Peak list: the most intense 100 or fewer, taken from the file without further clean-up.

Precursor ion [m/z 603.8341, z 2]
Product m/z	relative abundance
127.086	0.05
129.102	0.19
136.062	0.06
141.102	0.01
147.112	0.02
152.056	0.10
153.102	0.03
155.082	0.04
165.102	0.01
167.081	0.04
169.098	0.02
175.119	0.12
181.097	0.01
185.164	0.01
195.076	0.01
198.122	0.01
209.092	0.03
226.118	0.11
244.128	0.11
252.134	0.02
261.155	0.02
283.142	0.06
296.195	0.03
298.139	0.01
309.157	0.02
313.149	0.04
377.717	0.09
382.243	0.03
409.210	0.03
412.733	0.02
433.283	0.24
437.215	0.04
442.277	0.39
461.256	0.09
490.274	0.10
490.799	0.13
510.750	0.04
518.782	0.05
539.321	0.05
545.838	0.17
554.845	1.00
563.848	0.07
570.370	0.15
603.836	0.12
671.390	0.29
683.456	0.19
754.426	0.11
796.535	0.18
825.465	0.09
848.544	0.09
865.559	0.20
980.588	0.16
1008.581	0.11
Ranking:
* KDS[Phospho]LLKPGLR (confident, 99%)
PTMs: phosphorylation on S3 | Monoisotopic mass: 1205.6533 Da | Mass error: +0.3 ppm | Matched intensity: 61% | Bonds covered: 6 of 9 | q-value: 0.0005 | Protein match: Leucine-rich repeat and calponin homology domain-containing protein 4 (LRCH4, O75427) | Position in protein: 430-439 | Residues whose order the peaks leave open: K1-D2, P7-L9
Fragment matches:
mz,ion
127.086,int PG-CO
155.082,int PG
175.119,y1
226.118,b2-H2O
244.128,b2
313.149,b3-H3PO4
433.283,y8-H3PO4++
442.277,y4
490.799,y9-H3PO4++
539.321,b5-H3PO4
554.845,prec-H3PO4++
570.370,y5
603.836,prec++
683.456,y6
796.535,y7
865.559,y8-H3PO4
980.588,y9-H3PO4

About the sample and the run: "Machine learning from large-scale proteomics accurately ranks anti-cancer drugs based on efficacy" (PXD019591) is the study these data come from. Source species: Homo sapiens. Conditions of this sample: material: cancer cell line. Proteolysis: trypsin. Acquisition instrument: Q Exactive Plus.